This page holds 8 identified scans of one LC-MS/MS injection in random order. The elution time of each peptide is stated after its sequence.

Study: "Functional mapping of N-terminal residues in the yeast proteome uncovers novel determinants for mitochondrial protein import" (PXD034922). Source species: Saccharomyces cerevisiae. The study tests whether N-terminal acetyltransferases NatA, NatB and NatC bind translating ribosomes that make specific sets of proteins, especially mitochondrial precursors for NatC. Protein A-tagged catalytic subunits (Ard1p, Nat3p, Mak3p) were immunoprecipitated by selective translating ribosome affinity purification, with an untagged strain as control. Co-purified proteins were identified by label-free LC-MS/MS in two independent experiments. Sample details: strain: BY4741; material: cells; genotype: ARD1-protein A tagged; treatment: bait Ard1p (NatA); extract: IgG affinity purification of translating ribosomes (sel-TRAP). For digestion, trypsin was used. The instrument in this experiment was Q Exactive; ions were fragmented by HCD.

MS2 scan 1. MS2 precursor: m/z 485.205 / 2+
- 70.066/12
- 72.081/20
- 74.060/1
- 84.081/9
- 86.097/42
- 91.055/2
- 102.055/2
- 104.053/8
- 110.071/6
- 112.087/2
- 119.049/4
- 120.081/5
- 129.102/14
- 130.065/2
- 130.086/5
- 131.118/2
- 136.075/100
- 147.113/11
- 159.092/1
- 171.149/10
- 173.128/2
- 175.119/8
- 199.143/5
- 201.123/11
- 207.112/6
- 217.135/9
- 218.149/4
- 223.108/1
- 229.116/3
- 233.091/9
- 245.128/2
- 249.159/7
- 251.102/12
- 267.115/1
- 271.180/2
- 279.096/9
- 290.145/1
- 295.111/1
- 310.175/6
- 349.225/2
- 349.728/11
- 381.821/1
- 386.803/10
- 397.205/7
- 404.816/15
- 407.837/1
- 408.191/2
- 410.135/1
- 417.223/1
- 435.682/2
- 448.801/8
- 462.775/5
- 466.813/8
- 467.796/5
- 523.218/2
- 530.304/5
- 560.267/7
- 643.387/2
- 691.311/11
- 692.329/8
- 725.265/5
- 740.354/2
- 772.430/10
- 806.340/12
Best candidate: YDMYSYK [firm, 99%]
Fragment ions: 84.081 Imm-K-NH3, 104.053 Imm-M, 129.102 y1-H2O, 130.086 y1-NH3, 136.075 Imm-Y, 147.113 y1, 251.102 a2, 279.096 b2, 310.175 y2, 397.205 y3, 410.135 b3, 560.267 y4, 691.311 y5, 806.340 y6
tR = 32.7 min

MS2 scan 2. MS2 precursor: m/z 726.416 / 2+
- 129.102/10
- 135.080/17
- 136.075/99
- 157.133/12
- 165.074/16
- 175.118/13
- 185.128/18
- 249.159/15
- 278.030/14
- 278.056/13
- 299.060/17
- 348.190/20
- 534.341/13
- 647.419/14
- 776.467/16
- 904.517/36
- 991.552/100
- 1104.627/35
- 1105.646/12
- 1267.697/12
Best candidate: IAYLSQEIVIFR [firm, 99%]
Fragment ions: 136.075 Imm-Y, 157.133 a2, 175.118 y1, 185.128 b2, 348.190 b3, 534.341 y4, 647.419 y5, 776.467 y6, 904.517 y7, 991.552 y8, 1104.627 y9, 1267.697 y10
tR = 66.9 min

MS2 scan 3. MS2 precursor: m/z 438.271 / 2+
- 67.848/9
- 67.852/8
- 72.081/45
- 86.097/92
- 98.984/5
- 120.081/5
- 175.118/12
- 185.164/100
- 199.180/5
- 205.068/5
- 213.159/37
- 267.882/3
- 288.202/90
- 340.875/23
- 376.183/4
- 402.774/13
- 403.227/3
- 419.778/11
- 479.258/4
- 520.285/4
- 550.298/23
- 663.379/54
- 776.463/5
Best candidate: VIIFDIR [firm, 99%]
Fragment ions: 72.081 Imm-V, 86.097 Imm-L/I, 120.081 Imm-F, 175.118 y1, 185.164 a2, 213.159 b2, 288.202 y2, 376.183 int(IFD), 403.227 y3, 550.298 y4, 663.379 y5, 776.463 y6
tR = 55.3 min

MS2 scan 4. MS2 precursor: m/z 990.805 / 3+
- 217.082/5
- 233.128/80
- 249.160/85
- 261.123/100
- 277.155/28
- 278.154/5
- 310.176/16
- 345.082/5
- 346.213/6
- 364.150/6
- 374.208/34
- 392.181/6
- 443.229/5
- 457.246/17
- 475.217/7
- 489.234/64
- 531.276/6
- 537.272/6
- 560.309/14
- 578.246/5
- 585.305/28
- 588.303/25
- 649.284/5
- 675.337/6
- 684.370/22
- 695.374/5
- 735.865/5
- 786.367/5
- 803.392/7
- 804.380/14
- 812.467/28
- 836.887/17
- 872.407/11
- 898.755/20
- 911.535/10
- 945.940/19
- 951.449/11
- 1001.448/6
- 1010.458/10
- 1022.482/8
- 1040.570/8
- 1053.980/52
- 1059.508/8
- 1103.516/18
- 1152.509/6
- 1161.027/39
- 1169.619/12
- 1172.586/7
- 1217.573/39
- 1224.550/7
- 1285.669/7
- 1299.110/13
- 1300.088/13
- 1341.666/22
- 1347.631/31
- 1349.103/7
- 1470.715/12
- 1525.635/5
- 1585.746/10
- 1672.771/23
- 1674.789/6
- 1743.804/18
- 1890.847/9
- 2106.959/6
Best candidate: YLPYIDVSEFASDEGDEEVKVQFYK [firm, 99%]
Fragment ions: 217.082 int(SE), 233.128 int(PY-CO), 249.160 a2, 261.123 int(PY), 277.155 b2, 310.176 y2, 346.213 a3, 364.150 int(SEF), 374.208 b3, 392.181 int(YID), 457.246 y3, 489.234 int(PYID), 537.272 b4, 585.305 y4, 588.303 int(PYIDV), 675.337 int(PYIDVS), 684.370 y5, 735.865 y12(2+), 812.467 y6, 836.887 y14(2+), 872.407 y15(2+), 898.755 y23(3+), 911.535 y7, 945.940 y16(2+), 1001.448 y17-H2O(2+), 1010.458 y17(2+), 1040.570 y8, 1053.980 y18(2+), 1103.516 y19(2+), 1152.509 y20-NH3(2+), 1161.027 y20(2+), 1169.619 y9, 1217.573 y21(2+), 1299.110 y22(2+), 1341.666 y11, 1347.631 y23(2+), 1470.715 y12, 1585.746 y13, 1672.771 y14, 1743.804 y15, 2106.959 y18
tR = 70.7 min

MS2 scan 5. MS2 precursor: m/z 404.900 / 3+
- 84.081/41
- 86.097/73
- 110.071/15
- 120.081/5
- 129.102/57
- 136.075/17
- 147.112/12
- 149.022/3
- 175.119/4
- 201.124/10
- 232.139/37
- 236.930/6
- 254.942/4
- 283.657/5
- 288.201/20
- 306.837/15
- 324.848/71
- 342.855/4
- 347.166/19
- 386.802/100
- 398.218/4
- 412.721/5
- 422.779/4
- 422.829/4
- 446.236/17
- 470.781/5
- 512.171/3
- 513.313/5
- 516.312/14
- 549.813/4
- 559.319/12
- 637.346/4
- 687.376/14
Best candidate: KLFHGALVDGR [firm, 99%]
Fragment ions: 84.081 Imm-K-NH3, 86.097 Imm-L/I, 110.071 Imm-H, 120.081 Imm-F, 175.119 y1, 232.139 y2, 283.657 b5-NH3(2+), 347.166 y3, 398.218 int(LFH), 412.721 y8(2+), 446.236 y4, 559.319 y5, 637.346 b6-NH3, 687.376 y7
tR = 22.7 min

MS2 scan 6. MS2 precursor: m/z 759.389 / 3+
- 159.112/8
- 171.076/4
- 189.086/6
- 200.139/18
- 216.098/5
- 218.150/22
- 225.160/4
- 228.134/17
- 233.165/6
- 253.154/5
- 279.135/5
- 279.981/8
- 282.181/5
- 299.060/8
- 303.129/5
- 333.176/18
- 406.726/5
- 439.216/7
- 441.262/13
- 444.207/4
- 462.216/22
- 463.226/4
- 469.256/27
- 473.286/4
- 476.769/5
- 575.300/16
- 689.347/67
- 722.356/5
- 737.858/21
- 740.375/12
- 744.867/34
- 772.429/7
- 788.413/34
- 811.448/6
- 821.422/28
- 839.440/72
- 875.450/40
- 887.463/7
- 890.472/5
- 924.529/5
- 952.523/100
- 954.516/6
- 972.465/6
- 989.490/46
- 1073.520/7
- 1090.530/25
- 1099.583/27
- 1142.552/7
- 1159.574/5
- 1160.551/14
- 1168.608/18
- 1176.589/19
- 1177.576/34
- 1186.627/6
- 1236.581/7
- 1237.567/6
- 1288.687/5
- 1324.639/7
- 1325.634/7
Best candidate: AFIHPSSVLFSTNSVNLEDAK [firm, 99%]
Fragment ions: 171.076 int(ST-H2O), 189.086 int(ST), 200.139 y2-H2O, 216.098 int(TN), 218.150 y2, 228.134 int(NL), 303.129 int(STN), 333.176 y3, 441.262 a4, 444.207 y4-H2O, 462.216 y4, 469.256 b4, 476.769 b9(2+), 575.300 y5, 689.347 y6, 722.356 b7-H2O, 740.375 b7, 744.867 b14(2+), 788.413 y7, 811.448 a8, 821.422 b8-H2O, 839.440 b8, 875.450 y8, 924.529 a9, 952.523 b9, 972.465 y9-NH3, 989.490 y9, 1073.520 y10-NH3, 1090.530 y10, 1099.583 b10, 1159.574 y11-H2O, 1160.551 y11-NH3, 1168.608 b11-H2O, 1177.576 y11, 1186.627 b11, 1324.639 y12, 1325.634 y12 isotope
tR = 56.7 min

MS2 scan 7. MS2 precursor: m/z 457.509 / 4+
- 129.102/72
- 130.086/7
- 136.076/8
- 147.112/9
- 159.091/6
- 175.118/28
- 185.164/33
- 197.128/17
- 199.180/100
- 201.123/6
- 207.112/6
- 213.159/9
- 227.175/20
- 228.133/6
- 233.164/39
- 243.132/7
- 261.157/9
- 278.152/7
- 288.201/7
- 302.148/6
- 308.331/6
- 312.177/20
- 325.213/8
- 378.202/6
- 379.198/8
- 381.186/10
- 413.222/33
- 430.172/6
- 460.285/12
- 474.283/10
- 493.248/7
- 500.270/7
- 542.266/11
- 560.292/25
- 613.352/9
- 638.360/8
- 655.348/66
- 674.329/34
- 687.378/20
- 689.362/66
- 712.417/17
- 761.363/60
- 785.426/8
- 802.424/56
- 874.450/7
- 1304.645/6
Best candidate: VLKLEELQISNFTHR [firm, 99%]
Fragment ions: 175.118 y1, 185.164 a2, 213.159 b2, 312.177 y2, 381.186 y6(2+), 413.222 y3, 493.248 y8-NH3(2+), 500.270 int(KLEE), 560.292 y4, 674.329 y5, 712.417 b6, 761.363 y6, 874.450 y7
tR = 50.0 min

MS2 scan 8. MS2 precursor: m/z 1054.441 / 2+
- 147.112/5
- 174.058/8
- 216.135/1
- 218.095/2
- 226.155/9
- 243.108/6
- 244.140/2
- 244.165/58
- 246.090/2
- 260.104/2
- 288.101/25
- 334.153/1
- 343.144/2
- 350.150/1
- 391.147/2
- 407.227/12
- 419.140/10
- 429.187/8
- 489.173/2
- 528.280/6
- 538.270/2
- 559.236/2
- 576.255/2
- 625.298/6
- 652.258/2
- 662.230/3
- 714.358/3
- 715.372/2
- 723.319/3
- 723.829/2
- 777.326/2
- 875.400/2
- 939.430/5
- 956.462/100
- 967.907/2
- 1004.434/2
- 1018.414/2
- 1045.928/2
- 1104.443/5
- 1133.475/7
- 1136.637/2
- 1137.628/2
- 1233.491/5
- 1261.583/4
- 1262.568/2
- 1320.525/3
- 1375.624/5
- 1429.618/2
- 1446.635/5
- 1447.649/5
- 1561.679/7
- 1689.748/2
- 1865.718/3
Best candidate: (ac)-MNMQDANKEESYSMYPK [firm, 99%]
Fragment ions: 147.112 y1, 174.058 b1, 218.095 int(NM-CO), 226.155 y2-H2O, 244.165 y2, 246.090 int(NM), 260.104 a2, 288.101 b2, 391.147 a3, 407.227 y3, 419.140 b3, 489.173 int(NMQD), 538.270 y4, 625.298 y5, 652.258 b11-NH3(2+), 662.230 b5, 723.829 y12(2+), 875.400 y7, 967.907 y16(2+), 1004.434 y8, 1045.928 parent-NH3(2+), 1104.443 b9, 1133.475 y9, 1233.491 b10, 1261.583 y10, 1320.525 b11, 1375.624 y11, 1429.618 y12-NH3, 1446.635 y12, 1447.649 y12 isotope, 1561.679 y13, 1689.748 y14
tR = 48.3 min